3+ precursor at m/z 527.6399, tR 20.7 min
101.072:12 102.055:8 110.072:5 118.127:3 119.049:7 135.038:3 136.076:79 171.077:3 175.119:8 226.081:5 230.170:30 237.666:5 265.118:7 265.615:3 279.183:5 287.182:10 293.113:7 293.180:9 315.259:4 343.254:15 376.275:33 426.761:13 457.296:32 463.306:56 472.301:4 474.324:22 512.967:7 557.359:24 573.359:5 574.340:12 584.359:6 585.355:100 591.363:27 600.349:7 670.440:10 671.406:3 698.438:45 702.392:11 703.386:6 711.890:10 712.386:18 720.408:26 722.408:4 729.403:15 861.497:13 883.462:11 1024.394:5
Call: (+229.16)-INQLYEQSK(+229.16)
Estimated confidence: high, 99%
Modifications: a TMT 6/10/11-plex tag on the N-terminus and a TMT 6/10/11-plex tag on K9
Theoretical neutral mass: 1579.8976 Da
Mass error: +0.2 ppm
Backbone bonds with an ion: 8 of 8
Protein: FERM domain containing kindlin 2 (FERMT2, A0A1D5PU09)
Observed mass: 1579.898 Da
Order not fixed by the main ion series: none
Identified fragments: 101.072 [immonium Q], 102.055 [immonium E], 136.076 [immonium Y], 230.170 [cleaved tag], 265.118 [int(YE-CO)], 287.182 [y3-H2O++], 293.113 [int(YE)], 315.259 [a1+], 343.254 [b1+], 376.275 [y1+], 457.296 [b2+], 463.306 [y2+], 557.359 [a3+], 573.359 [y3-H2O+], 574.340 [y3-NH3+], 585.355 [b3+], 591.363 [y3+], 670.440 [a4+], 698.438 [b4+], 702.392 [y4-H2O+], 703.386 [y4-NH3+], 720.408 [y4+], 861.497 [b5+], 883.462 [y5+]

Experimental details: Taxon: Gallus gallus. The peptides result from digestion with trypsin. Instrument: Q Exactive Plus; fragmentation: HCD.